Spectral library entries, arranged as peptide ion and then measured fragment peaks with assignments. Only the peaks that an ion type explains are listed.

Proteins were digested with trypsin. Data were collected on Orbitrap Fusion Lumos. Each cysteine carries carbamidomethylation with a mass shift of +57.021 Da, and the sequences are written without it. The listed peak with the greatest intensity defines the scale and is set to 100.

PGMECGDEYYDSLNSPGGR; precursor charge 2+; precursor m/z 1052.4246
158.091;2 (y1-17)
161.074;3 (int(GM-28))
175.119;9 (y1)
189.069;4 (int(GM))
218.059;2 (int(CG))
232.141;2 (y2)
233.094;2 (int(ME-28))
258.126;7 (a3)
261.090;6 (int(ME))
272.069;4 (int(EC-18))
272.135;1 (y3-17)
286.122;19 (b3)
289.161;4 (y3)
290.081;4 (int(EC))
302.097;2 (int(GDE))
318.112;5 (int(GME))
333.086;10 (int(CGD))
368.203;2 (y4-18)
369.187;19 (y4-17)
386.214;44 (y4)
387.169;9 (a4)
397.153;2 (b4-18)
415.165;26 (b4)
421.121;2 (int(MEC))
455.237;2 (y5-18)
456.221;4 (y5-17)
462.128;6 (int(ECGD))
473.246;23 (y5)
529.189;1 (int(YYDS))
547.200;1 (a5)
570.264;4 (y6-17)
575.193;6 (b5)
587.290;21 (y6)
632.219;3 (b6)
700.375;13 (y7)
729.233;4 (b7-18)
747.243;21 (b7)
769.389;2 (y8-18)
770.379;4 (y8-17)
787.404;100 (y8)
876.288;5 (b8)
884.414;2 (y9-18)
885.410;4 (y9-17)
902.432;37 (y9)
1011.349;4 (a9)
1039.359;5 (b9)
1065.496;55 (y10)
1202.406;1 (b10)
1211.543;4 (y11-17)
1228.564;56 (y11)
1317.450;2 (b11)
1339.597;17 (y12-18)
1357.601;53 (y12)
1455.616;4 (y13-17)
1472.634;11 (y13)
1511.642;2 (y14-18)
1512.634;2 (y14-17)
1529.654;54 (y14)
1671.669;5 (y15-18)
1689.672;25 (y15)
1800.704;8 (y16-18)
1818.724;20 (y16)
Match confidence: very strong, 99%

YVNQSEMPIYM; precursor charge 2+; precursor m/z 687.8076
136.075;100 (imm Y)
150.058;17 (y1)
183.149;21 (int(PI-28))
211.144;15 (int(PI))
216.097;2 (int(QS))
235.144;9 (a2)
243.108;13 (int(NQ))
263.139;14 (b2)
295.108;2 (y2-18)
313.121;53 (y2)
342.182;8 (int(MPI))
348.122;4 (int(SEM))
374.207;9 (int(PIY))
377.182;5 (b3)
459.180;6 (int(NQSE))
505.241;9 (b4)
523.254;9 (y4)
592.263;7 (b5)
654.290;3 (y5)
703.306;9 (b6-18)
704.292;6 (b6-17)
721.313;18 (b6)
834.347;4 (b7-18)
835.327;13 (b7-17)
852.353;18 (b7)
949.408;4 (b8)
1045.465;3 (b9-17)
1062.488;4 (b9)
Match confidence: very strong, 99%